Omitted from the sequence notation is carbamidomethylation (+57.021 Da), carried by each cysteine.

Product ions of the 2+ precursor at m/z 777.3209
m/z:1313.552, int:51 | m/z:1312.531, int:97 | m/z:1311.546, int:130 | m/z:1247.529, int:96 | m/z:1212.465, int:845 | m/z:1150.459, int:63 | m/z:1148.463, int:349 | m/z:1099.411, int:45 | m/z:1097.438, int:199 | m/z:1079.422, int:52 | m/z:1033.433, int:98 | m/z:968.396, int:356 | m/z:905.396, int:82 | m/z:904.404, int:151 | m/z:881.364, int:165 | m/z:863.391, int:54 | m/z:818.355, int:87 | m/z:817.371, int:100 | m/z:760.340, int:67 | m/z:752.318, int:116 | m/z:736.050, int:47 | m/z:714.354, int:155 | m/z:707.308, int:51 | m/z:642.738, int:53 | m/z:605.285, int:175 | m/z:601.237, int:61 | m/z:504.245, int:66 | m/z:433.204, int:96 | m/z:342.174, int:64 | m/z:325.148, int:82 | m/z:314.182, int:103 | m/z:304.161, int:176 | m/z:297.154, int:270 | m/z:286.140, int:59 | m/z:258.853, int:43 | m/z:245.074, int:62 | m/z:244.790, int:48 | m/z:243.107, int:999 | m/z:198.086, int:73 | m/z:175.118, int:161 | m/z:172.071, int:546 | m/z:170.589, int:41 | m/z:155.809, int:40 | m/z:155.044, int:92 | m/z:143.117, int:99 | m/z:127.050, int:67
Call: GNAVDESEM[Oxidation]TAEER
Assignment confidence: 99%
Other contenders: none
Modified residues: oxidation on M9 | Calculated monoisotopic mass: 1552.6311 Da | Explained intensity: 77% | Bonds covered: 12 of 13 | Source protein: LIM zinc-binding domain-containing protein (tag-273, A0A061AD47) | Location: 528-541 | Stretches of unproven order: G1-N2
Annotation: 155.04 -> b2-NH3+, 172.07 -> b2+, 175.12 -> y1+, 243.11 -> b3+, 245.07 -> DE internal, 286.14 -> AVD internal, 304.16 -> y2+, 314.18 -> a4+, 325.15 -> b4-NH3+, 342.17 -> b4+, 433.20 -> y3+, 504.25 -> y4+, 605.29 -> y5+, 752.32 -> y6+, 817.37 -> y7-CH4SO+, 881.36 -> y7+, 904.40 -> y8-CH4SO+, 968.40 -> y8+, 1033.43 -> y9-CH4SO+, 1079.42 -> y9-H2O+, 1097.44 -> y9+, 1148.46 -> y10-CH4SO+, 1212.47 -> y10+, 1247.53 -> y11-CH4SO+, 1311.55 -> y11+

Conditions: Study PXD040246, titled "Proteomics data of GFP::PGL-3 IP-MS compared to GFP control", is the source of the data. The biological material was derived from Caenorhabditis elegans. Recorded for this sample: material: embryos; treatment: heat stress (26 °C); extract: GFP-Trap immunoprecipitation. Digestion: trypsin. Mass spectrometer Orbitrap Exploris 480, fragmentation HCD.